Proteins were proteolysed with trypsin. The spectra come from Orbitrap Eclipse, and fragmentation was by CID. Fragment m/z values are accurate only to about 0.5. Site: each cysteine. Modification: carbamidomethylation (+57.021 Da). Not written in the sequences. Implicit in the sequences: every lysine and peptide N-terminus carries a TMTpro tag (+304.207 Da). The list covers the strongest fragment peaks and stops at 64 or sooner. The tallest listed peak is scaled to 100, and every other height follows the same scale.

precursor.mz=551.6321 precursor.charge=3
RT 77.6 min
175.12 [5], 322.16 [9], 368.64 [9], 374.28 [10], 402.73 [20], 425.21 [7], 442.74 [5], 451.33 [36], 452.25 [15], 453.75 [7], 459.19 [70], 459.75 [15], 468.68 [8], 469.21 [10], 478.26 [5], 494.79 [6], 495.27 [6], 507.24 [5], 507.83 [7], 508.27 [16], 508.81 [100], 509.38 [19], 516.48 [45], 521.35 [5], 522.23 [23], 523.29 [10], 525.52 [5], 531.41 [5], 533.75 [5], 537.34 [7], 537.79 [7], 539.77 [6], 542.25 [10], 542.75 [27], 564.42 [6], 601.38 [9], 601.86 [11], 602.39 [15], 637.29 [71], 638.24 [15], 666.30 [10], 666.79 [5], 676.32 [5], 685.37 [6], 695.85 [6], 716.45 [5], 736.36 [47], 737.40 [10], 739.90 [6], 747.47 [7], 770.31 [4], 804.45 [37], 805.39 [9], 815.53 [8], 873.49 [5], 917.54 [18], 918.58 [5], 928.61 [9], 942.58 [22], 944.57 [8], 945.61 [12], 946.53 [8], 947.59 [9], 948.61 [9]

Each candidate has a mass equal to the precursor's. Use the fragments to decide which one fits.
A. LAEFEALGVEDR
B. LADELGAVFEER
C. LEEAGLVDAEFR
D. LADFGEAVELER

(C)

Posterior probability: 99%
Peak assignments:
175.12  y(1)
322.16  y(2)
368.64  y(6)²⁺
402.73  b(5)²⁺
425.21  y(7)²⁺
451.33  y(3)
452.25  y(3) M+1
453.75  y(8)²⁺
459.19  b(6)²⁺
508.81  b(7)²⁺
522.23  y(4)
523.29  y(4) M+1
601.86  b(9)²⁺
637.29  y(5)
638.24  y(5) M+1
666.30  b(10)²⁺
676.32  b(3)
736.36  y(6)
737.40  y(6) M+1
739.90  b(11)²⁺
747.47  b(4)
804.45  b(5)
805.39  b(5) M+1
917.54  b(6)
918.58  b(6) M+1